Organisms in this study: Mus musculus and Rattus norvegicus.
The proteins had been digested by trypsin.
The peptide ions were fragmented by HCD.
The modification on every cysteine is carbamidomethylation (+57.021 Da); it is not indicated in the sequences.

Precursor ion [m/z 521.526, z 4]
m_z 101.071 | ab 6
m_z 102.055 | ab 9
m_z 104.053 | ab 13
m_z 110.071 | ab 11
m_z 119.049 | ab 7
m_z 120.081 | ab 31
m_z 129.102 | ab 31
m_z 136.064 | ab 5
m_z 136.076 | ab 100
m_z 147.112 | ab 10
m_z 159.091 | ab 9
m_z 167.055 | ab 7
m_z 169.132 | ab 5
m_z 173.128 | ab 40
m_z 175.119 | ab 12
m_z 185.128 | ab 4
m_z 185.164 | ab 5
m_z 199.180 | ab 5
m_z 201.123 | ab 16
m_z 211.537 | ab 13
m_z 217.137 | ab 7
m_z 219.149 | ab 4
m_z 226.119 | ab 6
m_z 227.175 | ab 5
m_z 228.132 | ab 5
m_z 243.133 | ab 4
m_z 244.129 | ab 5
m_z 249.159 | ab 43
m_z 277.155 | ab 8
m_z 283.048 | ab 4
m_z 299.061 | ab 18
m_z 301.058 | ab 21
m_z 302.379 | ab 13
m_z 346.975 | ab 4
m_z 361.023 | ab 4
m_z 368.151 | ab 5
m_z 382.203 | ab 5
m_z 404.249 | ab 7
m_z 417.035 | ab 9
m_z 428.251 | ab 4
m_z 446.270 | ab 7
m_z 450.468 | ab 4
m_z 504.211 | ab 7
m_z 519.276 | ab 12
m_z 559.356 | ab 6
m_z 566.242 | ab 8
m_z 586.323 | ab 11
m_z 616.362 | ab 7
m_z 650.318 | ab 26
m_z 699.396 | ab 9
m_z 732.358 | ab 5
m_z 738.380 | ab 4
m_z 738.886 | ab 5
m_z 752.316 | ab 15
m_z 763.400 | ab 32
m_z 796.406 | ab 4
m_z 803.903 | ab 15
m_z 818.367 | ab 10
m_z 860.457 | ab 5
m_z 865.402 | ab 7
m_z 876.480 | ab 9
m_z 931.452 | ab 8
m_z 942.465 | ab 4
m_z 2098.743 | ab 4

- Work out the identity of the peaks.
  imm(E) = 102.055; imm(M) = 104.053; y1-H2O = 129.102; imm(Y) = 136.076; y1 = 147.112; a2 = 249.159; b2 = 277.155; y6^2 = 382.203; y3 = 404.249; int MEDK = 504.211; y4 = 519.276; y10^2 = 616.362; y5 = 650.318; y12^2 = 738.380; y12^2 13C = 738.886; y6 = 763.400; y13^2 = 803.903; y14^2 = 860.457; y7 = 876.480

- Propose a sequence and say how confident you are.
  YLSLMEDKNLLLMDKEK
Est. probability: 0.99

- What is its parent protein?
  Ryanodine receptor 2 (Ryr2, E9Q401, Mus musculus), residues 305 to 321; number of other genes with the same peptide: 1.